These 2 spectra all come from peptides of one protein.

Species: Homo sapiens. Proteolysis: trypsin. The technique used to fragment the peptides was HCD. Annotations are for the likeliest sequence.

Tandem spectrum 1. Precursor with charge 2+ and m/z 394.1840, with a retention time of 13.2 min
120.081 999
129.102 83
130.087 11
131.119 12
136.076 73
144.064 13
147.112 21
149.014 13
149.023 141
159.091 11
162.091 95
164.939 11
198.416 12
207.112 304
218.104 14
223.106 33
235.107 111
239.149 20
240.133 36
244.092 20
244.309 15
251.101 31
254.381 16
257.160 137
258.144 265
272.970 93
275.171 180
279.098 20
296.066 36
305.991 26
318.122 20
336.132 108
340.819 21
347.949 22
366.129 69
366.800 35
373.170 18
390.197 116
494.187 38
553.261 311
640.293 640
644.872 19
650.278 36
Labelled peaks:
147.11  y1 +K
275.17  y2 +Q
390.20  y3 +D
553.26  y4 +Y
640.29  y5 +S
235.11  b2 +FS
129.10  y1-H2O
130.09  y1-NH3
257.16  y2-H2O
258.14  y2-NH3
373.17  y3-NH3
207.11  a2
223.11  SY-CO internal
244.09  DQ internal
251.10  SY internal
279.10  YD internal
366.13  SYD internal
494.19  SYDQ internal
120.08  imm F
136.08  imm Y
Suggested sequence: FSYDQK
Confidence: 99%

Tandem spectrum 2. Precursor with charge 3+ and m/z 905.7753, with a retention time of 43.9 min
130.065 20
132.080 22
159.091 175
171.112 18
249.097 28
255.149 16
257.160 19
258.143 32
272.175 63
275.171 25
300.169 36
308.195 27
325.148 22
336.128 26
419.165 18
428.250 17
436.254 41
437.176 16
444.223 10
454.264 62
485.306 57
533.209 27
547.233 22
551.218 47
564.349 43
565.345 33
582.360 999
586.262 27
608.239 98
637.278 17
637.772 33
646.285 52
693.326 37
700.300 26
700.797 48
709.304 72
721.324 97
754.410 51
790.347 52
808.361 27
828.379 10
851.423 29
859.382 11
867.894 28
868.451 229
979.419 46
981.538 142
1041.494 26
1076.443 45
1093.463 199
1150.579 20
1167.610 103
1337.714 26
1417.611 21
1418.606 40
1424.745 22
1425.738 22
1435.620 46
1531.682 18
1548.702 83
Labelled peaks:
275.17  y2 +QK
485.31  y4 +PL
582.36  y5 +P
754.41  y7 +GD
868.45  y8 +N
981.54  y9 +I
1167.61  y10 +W
1337.71  y12 +GL
1424.75  y13 +S
249.10  b2 +[Gln->pyro-Glu]-QH
336.13  b3 +S
437.18  b4 +T
551.22  b5 +N
608.24  b6 +G
721.32  b7 +L
808.36  b8 +S
979.42  b10 +GN
1093.46  b11 +N
547.23  b11++
646.29  b13++ +PT
1435.62  b15 +SG
1548.70  b16 +L
867.89  b17++ +W
257.16  y2-H2O
258.14  y2-NH3
851.42  y8-NH3
1150.58  y10-NH3
419.17  b4-H2O
533.21  b5-H2O
790.35  b8-H2O
1076.44  b11-NH3
637.28  b13-H2O++
637.77  b13-NH3++
1417.61  b15-H2O
709.30  b15-H2O++
1531.68  b16-NH3
859.38  b17-NH3++
693.33  a7
171.11  GL internal
272.18  LW-CO internal
300.17  LW internal
308.20  PPL internal
436.25  PPLQ internal
444.22  SGLW internal
159.09  imm W
1425.74  y13 M+1
Suggested sequence: [Gln->pyro-Glu]-QHSTNGLSGNNPTSGLWINGDPPLQK
Confidence: 99%

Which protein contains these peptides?
Ubiquitin carboxyl-terminal hydrolase 38 (USP38, Q8NB14).

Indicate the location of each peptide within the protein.
FSYDQK (768-773), QHSTNGLSGNNPTSGLWINGDPPLQK (949-974).

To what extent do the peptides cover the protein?
32 of 1042 residues covered (3%).